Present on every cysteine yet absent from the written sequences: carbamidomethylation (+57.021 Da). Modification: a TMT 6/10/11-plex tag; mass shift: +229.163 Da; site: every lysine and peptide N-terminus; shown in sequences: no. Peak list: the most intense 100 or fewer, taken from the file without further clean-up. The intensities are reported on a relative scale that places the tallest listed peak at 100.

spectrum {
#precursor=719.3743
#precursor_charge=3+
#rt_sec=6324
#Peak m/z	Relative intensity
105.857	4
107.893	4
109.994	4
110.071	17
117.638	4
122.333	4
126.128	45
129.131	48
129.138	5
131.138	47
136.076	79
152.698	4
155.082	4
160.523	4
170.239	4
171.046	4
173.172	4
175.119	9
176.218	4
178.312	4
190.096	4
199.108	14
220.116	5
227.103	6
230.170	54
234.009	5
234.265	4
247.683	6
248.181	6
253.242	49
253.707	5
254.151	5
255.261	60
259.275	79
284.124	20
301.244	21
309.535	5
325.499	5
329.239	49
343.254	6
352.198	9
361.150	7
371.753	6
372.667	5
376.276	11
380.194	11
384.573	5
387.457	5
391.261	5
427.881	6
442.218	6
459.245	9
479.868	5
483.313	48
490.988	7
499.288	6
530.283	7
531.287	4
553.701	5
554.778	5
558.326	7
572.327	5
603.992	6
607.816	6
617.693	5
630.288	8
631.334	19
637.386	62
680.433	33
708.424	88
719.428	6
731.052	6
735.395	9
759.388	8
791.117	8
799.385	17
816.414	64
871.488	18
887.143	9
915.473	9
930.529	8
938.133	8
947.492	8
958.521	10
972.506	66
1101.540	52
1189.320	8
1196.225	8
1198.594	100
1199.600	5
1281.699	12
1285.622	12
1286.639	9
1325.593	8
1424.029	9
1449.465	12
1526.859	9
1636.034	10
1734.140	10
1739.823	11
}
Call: VPGPGAYSPEGVGQTAHFR
Match probability: 99%
Not ruled out: none
Mods: only the fixed ones | Formula: C94[13C]4H147N26[15N]O28 | Error: -0.1 ppm | Bond coverage: 15 of 18 | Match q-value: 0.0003 | Residues the ladder does not order: P2-G3, P4-G5, H17-F18
Annotated peaks: immonium H = 110.07, reporter = 126.13, reporter = 129.13, reporter = 129.14, reporter = 131.14, immonium Y = 136.08, internal PG = 155.08, y1 = 175.12, internal PE-CO = 199.11, internal PE = 227.10, intact tag = 230.17, internal PEG = 284.12, a1 = 301.24, b1 = 329.24, y6++ = 380.19, y3-NH3 = 442.22, y3 = 459.25, b3 = 483.31, y4 = 530.28, y4 iso1 = 531.29, y5 = 631.33, b5 = 637.39, a6 = 680.43, b6 = 708.42, y6 = 759.39, y7-NH3 = 799.39, y7 = 816.41, b7 = 871.49, y8 = 915.47, a8 = 930.53, b8 = 958.52, y9 = 972.51, y10 = 1101.54, y11 = 1198.59, y11 iso1 = 1199.60, y12 = 1285.62

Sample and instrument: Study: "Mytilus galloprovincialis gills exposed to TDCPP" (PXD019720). The sample is from Mytilus galloprovincialis. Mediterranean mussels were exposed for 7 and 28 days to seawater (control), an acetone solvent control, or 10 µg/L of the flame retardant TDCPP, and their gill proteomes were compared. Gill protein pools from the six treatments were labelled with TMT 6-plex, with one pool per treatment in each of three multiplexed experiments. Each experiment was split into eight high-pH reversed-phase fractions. Sample details: run type: fraction series; material: gills; mixed conditions: control, solvent control (acetone) and TDCPP 10 µg/L at 7 and 28 days; extract: high pH reversed-phase peptide fraction; fraction: fraction 6. The digest was prepared with trypsin. Instrument | LTQ Orbitrap Elite.